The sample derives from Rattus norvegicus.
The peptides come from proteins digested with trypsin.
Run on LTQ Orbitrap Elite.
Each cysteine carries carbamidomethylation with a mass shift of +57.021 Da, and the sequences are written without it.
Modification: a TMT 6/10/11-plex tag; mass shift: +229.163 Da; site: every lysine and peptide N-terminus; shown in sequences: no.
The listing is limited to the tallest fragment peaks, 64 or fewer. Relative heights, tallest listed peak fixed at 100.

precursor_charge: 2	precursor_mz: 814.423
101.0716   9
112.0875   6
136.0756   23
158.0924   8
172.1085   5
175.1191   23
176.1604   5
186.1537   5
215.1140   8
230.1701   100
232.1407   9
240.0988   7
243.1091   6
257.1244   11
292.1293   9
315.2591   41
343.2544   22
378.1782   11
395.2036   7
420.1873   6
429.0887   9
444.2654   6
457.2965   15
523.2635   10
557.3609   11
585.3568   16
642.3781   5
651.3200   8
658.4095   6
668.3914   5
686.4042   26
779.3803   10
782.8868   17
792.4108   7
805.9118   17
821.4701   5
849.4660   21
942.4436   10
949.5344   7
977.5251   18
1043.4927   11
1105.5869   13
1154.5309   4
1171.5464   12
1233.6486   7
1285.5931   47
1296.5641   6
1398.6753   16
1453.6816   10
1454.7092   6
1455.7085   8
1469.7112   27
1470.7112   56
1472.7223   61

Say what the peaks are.
175.12,y1 +R
232.14,y2 +G
395.20,y3 +Y
523.26,y4 +Q
651.32,y5 +Q
779.38,y6 +Q
942.44,y7 +Y
1043.49,y8 +T
1171.55,y9 +Q
1285.59,y10 +N
343.25,b1 +I
457.30,b2 +N
585.36,b3 +Q
686.40,b4 +T
849.47,b5 +Y
977.53,b6 +Q
1105.59,b7 +Q
1233.65,b8 +Q
158.09,y1-17
215.11,y2-17
378.18,y3-17
1154.53,y9-17
668.39,b4-18
315.26,a1
557.36,a3
658.41,a4
821.47,a5
949.53,a6
805.91,precursor-17^2
243.11,NQ internal
257.12,QQ internal
292.13,YQ internal
420.19,YQQ internal
101.07,imm. Q
112.09,imm. R-17
136.08,imm. Y
230.17,whole tag

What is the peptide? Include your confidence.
{"INQTYQQQYGR": "very high, 99%"}

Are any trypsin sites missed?
There are none.

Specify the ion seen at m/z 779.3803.
The ion observed at m/z 779.3803 is y6. It represents the last 6 residues (QQQYGR), charge 1+.

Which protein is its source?
Annexin A4 (Anxa4, P55260), residues 124 to 134.

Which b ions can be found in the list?
b1, b2, b3, b4, b5, b6, b7 and b8.